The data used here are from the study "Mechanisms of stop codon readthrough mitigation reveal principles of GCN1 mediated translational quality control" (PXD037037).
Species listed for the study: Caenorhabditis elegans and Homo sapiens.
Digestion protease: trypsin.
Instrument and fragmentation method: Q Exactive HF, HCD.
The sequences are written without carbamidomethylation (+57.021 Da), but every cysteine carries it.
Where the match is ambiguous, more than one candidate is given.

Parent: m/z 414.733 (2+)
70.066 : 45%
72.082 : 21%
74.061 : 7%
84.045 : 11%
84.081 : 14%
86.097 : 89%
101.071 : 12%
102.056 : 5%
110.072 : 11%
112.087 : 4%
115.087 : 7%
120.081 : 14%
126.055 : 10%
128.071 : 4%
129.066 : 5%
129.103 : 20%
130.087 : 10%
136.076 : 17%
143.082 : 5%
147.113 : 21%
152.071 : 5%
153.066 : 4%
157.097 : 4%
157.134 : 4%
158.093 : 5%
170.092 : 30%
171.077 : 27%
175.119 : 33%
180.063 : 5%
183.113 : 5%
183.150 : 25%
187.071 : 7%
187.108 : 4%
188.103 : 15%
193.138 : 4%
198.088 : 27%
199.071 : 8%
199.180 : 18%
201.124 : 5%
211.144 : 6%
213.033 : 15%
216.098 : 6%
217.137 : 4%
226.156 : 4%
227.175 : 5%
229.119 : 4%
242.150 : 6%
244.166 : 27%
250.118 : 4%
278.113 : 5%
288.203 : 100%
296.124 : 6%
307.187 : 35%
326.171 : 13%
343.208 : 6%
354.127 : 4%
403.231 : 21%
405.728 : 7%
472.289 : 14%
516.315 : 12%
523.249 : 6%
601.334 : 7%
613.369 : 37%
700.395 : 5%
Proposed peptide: QSPIDIR (0.99)
Modified residues: none; Source protein: Putative carbonic anhydrase 5 (cah-5, Q10462); Position in protein: 49-55
Ion assignments:
- y2, 288.203
- imm(L/I), 86.097
- imm(P), 70.066
- y5, 613.369
- y5^2, 307.187
- y1, 175.119
- b2-H2O, 198.088
- internal PI-CO, 183.150
- y3, 403.231
- a2, 188.103
- internal PID, 326.171
- y4, 516.315
- a1, 101.071
- imm(Q-NH3), 84.045
- b2-NH3, 199.071
- precursor-H2O^2, 405.728
- internal PI, 211.144
- b5-H2O, 523.249
- b3-NH3, 296.124
- b2, 216.098
- y1-NH3, 158.093
- internal ID-CO, 201.124
- y6, 700.395
- imm(R-NH3), 112.087
- internal ID, 229.119